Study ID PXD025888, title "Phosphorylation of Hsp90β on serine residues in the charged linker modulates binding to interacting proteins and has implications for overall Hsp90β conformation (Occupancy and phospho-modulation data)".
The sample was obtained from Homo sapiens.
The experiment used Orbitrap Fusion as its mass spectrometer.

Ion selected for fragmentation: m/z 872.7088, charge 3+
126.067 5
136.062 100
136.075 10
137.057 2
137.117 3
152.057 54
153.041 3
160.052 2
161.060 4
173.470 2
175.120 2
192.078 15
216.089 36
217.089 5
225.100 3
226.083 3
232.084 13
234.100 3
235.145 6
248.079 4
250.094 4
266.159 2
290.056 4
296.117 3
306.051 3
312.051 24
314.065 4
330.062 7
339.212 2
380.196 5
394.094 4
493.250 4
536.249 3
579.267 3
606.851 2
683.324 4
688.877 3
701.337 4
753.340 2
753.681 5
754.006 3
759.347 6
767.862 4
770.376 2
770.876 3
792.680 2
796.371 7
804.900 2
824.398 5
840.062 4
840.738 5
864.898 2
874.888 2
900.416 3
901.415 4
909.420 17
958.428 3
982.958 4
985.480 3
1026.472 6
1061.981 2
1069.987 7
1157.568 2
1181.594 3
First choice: unassigned
Measured neutral mass: 2615.105 Da